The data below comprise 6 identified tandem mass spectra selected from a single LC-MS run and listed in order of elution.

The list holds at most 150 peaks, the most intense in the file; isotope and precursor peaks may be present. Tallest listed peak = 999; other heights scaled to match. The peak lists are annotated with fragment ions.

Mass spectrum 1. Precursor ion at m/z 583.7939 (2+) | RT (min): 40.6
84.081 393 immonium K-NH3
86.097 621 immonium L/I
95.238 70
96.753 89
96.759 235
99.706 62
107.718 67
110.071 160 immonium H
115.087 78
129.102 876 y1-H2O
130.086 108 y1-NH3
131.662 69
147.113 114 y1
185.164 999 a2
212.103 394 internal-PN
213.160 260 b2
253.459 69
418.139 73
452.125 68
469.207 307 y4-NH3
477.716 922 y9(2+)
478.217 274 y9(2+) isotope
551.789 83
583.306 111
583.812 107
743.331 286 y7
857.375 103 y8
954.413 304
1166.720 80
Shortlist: {"LVPNAEGDHSK": "good, 90%"}
Theoretical neutral mass: 1165.5728 Da | Precursor error: +0.4 ppm | Bonds covered: 4 of 10 | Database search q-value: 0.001 | Neutral mass: 1165.573 Da

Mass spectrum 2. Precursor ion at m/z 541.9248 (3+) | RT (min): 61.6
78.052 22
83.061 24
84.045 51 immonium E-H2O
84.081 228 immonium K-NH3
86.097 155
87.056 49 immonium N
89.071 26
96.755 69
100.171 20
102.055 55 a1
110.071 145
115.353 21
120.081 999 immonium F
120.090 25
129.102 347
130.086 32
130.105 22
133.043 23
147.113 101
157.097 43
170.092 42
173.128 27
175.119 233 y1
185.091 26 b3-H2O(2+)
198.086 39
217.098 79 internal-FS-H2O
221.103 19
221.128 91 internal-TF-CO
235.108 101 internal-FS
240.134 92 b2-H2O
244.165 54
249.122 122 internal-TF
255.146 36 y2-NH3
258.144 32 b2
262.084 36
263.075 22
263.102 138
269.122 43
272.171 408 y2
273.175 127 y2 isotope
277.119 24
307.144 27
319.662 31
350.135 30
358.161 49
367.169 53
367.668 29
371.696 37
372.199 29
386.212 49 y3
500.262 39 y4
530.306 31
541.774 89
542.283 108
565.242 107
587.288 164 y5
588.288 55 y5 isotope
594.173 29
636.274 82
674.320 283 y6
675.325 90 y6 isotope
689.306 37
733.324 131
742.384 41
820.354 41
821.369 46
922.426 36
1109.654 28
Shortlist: {"EKEDTVTFSSNNPR": "firm, 99%"}
Theoretical neutral mass: 1622.7536 Da | Precursor error: -0.7 ppm | Bonds covered: 7 of 13 | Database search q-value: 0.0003 | Neutral mass: 1622.753 Da

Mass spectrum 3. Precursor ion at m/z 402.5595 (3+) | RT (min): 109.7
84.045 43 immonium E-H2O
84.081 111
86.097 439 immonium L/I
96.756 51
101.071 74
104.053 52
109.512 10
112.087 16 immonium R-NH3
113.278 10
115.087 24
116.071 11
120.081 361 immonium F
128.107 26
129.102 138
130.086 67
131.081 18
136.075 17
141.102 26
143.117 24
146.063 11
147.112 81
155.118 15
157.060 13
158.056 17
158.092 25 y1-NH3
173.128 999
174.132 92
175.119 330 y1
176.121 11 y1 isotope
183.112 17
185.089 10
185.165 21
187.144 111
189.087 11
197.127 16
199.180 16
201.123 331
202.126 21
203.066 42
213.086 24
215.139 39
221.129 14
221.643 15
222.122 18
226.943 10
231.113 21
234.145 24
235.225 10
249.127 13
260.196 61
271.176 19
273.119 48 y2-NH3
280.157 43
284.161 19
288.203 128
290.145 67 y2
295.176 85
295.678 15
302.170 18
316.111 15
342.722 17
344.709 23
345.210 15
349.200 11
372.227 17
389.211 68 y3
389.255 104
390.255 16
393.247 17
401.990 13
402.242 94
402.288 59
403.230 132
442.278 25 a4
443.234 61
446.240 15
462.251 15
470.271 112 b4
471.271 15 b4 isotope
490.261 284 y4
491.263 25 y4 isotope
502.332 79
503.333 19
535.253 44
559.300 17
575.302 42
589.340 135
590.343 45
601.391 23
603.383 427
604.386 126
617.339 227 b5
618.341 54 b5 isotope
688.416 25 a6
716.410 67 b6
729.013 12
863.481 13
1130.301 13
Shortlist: {"LREAFVTVDR": "firm, 99%"}
Theoretical neutral mass: 1204.6564 Da | Precursor error: +0.2 ppm | Bonds covered: 6 of 9 | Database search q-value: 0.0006 | Neutral mass: 1204.657 Da

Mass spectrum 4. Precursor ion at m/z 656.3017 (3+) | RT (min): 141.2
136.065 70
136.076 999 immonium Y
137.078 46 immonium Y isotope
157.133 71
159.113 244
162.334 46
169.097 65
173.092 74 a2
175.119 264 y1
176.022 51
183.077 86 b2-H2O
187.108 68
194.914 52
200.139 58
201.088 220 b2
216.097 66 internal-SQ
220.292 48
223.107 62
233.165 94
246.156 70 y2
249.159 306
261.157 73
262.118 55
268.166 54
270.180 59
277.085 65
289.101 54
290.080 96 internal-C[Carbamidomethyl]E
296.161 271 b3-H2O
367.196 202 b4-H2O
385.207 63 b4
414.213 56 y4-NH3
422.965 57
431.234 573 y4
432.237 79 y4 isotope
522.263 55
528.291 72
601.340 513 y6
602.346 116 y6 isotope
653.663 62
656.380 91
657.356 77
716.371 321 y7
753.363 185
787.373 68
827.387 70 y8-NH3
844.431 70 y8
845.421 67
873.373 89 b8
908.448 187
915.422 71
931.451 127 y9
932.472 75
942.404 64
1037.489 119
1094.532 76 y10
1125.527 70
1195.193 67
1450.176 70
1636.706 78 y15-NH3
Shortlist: {"EALAAQC[Carbamidomethyl]EYSQDGLGQAR": "firm, 99%"}
Theoretical neutral mass: 1965.8851 Da | Precursor error: -0.9 ppm | Bonds covered: 10 of 17 | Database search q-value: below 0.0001 | Neutral mass: 1965.883 Da

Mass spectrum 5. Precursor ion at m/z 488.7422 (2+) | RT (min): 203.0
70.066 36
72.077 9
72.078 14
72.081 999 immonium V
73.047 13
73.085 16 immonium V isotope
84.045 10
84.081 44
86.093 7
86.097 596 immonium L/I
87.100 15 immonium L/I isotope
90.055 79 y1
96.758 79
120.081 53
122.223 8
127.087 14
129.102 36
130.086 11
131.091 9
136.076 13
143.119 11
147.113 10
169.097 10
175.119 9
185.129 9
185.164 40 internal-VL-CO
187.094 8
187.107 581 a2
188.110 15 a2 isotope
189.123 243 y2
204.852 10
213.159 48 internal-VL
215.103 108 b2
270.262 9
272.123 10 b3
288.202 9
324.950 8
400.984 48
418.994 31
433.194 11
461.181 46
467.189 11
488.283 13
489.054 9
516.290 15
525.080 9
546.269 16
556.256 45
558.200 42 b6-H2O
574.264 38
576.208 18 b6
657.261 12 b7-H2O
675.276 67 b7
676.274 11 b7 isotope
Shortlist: {"DVGGSC[Carbamidomethyl]VLVA": "firm, 99%"}
Theoretical neutral mass: 975.4695 Da | Precursor error: +0.3 ppm | Bonds covered: 6 of 9 | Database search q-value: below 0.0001 | Neutral mass: 975.470 Da

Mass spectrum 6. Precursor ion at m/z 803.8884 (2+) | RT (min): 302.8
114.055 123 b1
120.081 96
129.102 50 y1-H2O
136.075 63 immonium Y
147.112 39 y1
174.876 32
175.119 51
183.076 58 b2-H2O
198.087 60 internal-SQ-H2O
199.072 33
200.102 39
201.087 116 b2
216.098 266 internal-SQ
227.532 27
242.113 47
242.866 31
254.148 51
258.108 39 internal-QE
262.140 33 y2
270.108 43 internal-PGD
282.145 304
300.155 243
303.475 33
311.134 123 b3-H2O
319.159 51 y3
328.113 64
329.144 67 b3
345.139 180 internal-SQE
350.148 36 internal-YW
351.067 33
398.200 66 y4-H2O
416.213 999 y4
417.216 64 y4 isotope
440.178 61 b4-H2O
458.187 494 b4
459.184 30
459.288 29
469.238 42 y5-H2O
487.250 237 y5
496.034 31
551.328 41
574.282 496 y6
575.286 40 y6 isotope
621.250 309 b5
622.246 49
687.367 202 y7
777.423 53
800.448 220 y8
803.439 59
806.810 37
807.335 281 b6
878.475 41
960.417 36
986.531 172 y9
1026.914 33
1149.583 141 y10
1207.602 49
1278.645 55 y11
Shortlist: {"[Acetyl]-ASQEYWLISAPGDK": "firm, 99%"}
Theoretical neutral mass: 1605.7675 Da | Precursor error: -3.3 ppm | Bonds covered: 13 of 13 | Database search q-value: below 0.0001 | Neutral mass: 1605.762 Da

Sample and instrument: Origin (species): Trichoplax sp. H2. FASP digestion of pooled Trichoplax (10 or 30 animals), 0.8-3 ug peptide, nanoLC 75 cm C18 column with 460 min gradient, Q Exactive Plus. Experimental condition: material: whole animals. Proteolysis was carried out with trypsin. The fragments were produced by HCD.